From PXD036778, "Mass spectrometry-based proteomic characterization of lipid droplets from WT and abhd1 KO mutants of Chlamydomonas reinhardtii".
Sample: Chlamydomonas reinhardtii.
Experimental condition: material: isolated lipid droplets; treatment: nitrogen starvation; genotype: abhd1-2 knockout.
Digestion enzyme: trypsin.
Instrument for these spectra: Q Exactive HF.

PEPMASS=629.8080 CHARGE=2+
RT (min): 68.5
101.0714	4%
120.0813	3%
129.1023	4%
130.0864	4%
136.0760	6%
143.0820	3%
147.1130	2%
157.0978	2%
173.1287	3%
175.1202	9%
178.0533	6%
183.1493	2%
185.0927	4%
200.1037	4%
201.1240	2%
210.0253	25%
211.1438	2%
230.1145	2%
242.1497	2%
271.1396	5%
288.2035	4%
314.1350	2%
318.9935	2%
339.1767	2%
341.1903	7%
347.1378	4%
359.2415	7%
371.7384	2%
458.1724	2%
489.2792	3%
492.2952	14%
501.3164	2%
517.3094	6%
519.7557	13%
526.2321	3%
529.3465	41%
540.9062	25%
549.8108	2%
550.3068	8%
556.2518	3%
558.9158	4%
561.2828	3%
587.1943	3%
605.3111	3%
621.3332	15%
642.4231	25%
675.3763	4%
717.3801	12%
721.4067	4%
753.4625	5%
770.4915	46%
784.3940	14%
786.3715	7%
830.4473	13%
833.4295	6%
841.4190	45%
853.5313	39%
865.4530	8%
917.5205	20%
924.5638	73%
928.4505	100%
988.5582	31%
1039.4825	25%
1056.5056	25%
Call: TTQSGYEGFLR - very strong
Modifications: none
Formula: C55H83N15O19
Precursor error: +2.0 ppm
Bond coverage: 8 of 10
Measured neutral mass: 1257.601 Da
Labelled peaks:
y1 175.12
y2 288.20
y4 492.30
y5 621.33
y6 784.39
y7 841.42
y8 928.45
y9 1056.51
y9-NH3 1039.48
y9-H2O++ 519.76
b2-H2O 185.09
b3-NH3 314.14
immonium Q 101.07
immonium F 120.08
immonium Y 136.08
Probable co-eluting peptide: AAQAM[Oxidation]QLGLALR (2+), giving b2 143.08, b3 271.14, y3 359.24, y5 529.35, y7 770.49, y8 917.52, y9 988.56